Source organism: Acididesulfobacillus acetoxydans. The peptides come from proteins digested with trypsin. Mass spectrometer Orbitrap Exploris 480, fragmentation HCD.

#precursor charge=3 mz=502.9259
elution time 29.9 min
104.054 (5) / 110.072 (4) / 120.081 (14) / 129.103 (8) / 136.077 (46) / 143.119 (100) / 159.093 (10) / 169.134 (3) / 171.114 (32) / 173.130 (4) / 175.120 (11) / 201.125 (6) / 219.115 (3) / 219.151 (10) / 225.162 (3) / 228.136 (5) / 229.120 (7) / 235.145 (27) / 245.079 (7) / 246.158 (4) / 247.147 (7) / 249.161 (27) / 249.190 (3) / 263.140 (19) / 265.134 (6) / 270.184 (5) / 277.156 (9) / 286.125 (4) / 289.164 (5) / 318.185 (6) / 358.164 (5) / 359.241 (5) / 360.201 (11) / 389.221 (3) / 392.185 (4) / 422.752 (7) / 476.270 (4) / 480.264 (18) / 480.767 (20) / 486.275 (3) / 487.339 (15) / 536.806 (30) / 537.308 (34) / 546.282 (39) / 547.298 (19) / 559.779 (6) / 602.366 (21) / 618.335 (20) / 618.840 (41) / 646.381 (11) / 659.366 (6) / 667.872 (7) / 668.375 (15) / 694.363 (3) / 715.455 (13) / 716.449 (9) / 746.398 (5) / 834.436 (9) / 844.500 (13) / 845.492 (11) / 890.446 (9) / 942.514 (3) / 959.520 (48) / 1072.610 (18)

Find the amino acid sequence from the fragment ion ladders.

The precursor has m/z 502.9259 and charge 3+, which gives a neutral mass of 1505.756 Da.

y series, read from the C-terminus, starting from water plus a proton (19.018):
y1 175.120: +156.102 = R
y2 289.164: +114.044 = N
y3 360.201: +71.037 = A
y4 546.282: +186.081 = W
y5 659.366: +113.084 = L/I
y6 746.398: +87.032 = S
y8 890.446: +144.048 = possibly G + S
From the last y ion up to MH+: 616.32 = an open gap

b series, read from the N-terminus, beginning at a proton (1.007):
b2 247.147: +246.140 = possibly F + V
b3 318.185: +71.038 = A
b4 389.221: +71.036 = A
b5 486.275: +97.054 = P

Between the cleavages of b 486.275 and y 890.446, by the precursor mass: 131.05 = M

These singly charged ions give only part of the sequence: [gap 246.140]AAPM[gap 144.048]SLWANR. Leu and Ile weigh the same, so both are written L.

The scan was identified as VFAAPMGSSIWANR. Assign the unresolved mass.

VF accounts for the 246.140 gap (calc. 246.137).
GS accounts for the 144.048 gap (calc. 144.053).
Peptide mass: 1505.745 Da (calculated).

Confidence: 99%
Annotation:
- Imm-M, 104.054
- Imm-F, 120.081
- Imm-W, 159.093
- y1, 175.120
- a2, 219.151
- b2, 247.147
- y4-NH3++, 265.134
- y2, 289.164
- b3, 318.185
- y3, 360.201
- b4, 389.221
- b5, 486.275
- y4, 546.282
- y10++, 559.779
- y5, 659.366
- y6, 746.398
- y8, 890.446
Probable second peptide in the scan: GIVYIDEIDKIAR (3+, m/z 502.29): b2 171.114, y2 246.158, b3 270.184, y3 359.241, y4 487.339, y5 602.366, y6 715.455, y7 844.500, y8 959.520, y9 1072.610